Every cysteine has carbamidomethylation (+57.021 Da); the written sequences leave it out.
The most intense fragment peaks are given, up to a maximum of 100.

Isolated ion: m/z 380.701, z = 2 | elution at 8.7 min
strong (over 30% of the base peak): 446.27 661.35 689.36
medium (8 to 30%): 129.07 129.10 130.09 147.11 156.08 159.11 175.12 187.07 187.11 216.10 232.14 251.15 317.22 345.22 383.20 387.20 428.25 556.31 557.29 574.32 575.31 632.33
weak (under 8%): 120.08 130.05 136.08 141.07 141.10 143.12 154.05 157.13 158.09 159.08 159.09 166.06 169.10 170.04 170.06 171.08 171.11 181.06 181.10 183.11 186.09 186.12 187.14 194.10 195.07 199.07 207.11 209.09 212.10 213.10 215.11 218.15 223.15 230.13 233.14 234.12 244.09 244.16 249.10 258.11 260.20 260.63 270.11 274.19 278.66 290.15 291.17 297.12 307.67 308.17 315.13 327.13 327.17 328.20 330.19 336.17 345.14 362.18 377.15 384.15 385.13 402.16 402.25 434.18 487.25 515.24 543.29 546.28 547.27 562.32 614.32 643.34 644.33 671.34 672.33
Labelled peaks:
175.12,y1 +R
232.14,y2 +G
345.22,y3 +L
446.27,y4 +T
575.31,y5 +E
632.33,y6 +G
689.36,y7 +G
129.07,b2 +AG
186.09,b3 +G
315.13,b4 +E
215.11,y2-NH3
328.20,y3-NH3
428.25,y4-H2O
614.32,y6-H2O
307.67,y6-H2O^2
671.34,y7-H2O
672.33,y7-NH3
336.17,y7-H2O^2
297.12,b4-H2O
158.09,a3
244.09,internal GGE
345.14,internal GGET
Proposed peptides:
* AGGETLGR, probability 0.99
Modifications: none
Molecular formula: C30H53N11O12
Theoretical neutral mass: 759.3875 Da
Explained intensity: 31%
Backbone bonds with an ion: 7 of 7
Peptide ends: one end was not made by the enzyme

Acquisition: Organism of origin: Homo sapiens. Recorded for this sample: material: cord blood serum; clinical group: HLA-conferred type 1 diabetes risk; time: birth. Enzyme used for proteolysis: trypsin. Acquired on Q Exactive HF with HCD.